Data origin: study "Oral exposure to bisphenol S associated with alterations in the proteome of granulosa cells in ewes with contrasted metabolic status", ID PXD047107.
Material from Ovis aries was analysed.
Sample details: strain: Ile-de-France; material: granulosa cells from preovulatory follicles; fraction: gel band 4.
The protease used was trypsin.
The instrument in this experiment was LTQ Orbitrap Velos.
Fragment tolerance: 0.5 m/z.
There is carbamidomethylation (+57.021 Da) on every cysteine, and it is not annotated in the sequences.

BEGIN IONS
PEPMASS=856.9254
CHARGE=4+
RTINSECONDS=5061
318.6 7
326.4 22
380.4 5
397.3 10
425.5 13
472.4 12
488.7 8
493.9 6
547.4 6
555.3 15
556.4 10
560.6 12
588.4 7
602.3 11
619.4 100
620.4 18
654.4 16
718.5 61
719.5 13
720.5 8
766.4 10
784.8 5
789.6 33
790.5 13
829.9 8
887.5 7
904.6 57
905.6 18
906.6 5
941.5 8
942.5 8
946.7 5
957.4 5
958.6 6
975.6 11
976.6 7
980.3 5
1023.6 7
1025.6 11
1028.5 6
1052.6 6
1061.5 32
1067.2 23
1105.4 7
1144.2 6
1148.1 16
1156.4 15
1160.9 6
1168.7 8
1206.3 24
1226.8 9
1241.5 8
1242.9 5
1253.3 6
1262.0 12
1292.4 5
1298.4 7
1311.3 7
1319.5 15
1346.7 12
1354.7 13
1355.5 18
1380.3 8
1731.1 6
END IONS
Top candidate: LLVVYPWTQRFFEHFGDLSNADAVM[Oxidation]NNPK
Reliability: almost certain, 99%
Modifications: oxidation on M25; Molecular formula: C158H230N40O44S; Monoisotopic mass: 3423.6710 Da; Error: +0.4 ppm; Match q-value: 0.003; Stretches of unproven order: P6-S19, P28-K29
Fragment annotation:
326.4 b3
425.5 b4
472.4 y4
488.7 y9²⁺
560.6 a5
588.4 b5
602.3 y5-NH3
619.4 y5
620.4 y5 iso1
718.5 y6
719.5 y6 iso1
789.6 y7
790.5 y7 iso1
887.5 y8-NH3
904.6 y8
905.6 y8 iso1
946.7 y24³⁺
958.6 y9-NH3
975.6 y9
976.6 y9 iso1
1061.5 b27³⁺
1067.2 y27³⁺
1168.7 b19²⁺